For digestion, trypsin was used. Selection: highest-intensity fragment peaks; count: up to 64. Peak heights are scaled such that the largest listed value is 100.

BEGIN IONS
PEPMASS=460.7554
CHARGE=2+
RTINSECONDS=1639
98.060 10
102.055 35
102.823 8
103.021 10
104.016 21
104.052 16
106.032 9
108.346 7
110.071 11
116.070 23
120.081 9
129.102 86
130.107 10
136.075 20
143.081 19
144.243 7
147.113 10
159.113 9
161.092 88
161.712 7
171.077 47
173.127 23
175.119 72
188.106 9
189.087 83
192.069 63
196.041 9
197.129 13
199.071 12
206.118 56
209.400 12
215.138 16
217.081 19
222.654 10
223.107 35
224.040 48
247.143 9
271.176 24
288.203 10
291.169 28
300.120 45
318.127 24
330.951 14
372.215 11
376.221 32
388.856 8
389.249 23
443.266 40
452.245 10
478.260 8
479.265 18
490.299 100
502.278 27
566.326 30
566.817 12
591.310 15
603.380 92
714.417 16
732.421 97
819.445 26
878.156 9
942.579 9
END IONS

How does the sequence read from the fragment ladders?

Taking the precursor at m/z 460.7554 with its charge of 2+, we get a neutral mass of 919.496 Da.

y series | from C-terminus | start H2O + H+ (19.018):
y1 175.119: +156.101 = R
y2 288.203: +113.084 = L/I
y3 389.249: +101.046 = T
y4 490.299: +101.050 = T
y5 603.380: +113.081 = L/I
y6 732.421: +129.041 = E
y7 819.445: +87.024 = S
Beyond the last y ion, up to the whole peptide (MH+): 101.06 = T

b ladder (N-terminus first), start = proton (1.007):
b2 189.087: +188.080 = a mass that would fit G + M, or S + T
b3 318.127: +129.040 = E

Match: TSELTTLR, calculated mass 919.497 Da. The ladders do not distinguish L from I.

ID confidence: confident, 99%
Labelled peaks: imm. E 102.055; a2 161.092; b2-H2O 171.077; y1 175.119; b2 189.087; int(LT-H2O) 197.129; int(SE-H2O) 199.071; int(LT) 215.138; int(SE) 217.081; y2-NH3 271.176; y2 288.203; b3-H2O 300.120; b3 318.127; y3 389.249; precursor-NH3++ 452.245; y4 490.299; y5 603.380; y6-H2O 714.417; y6 732.421; y7 819.445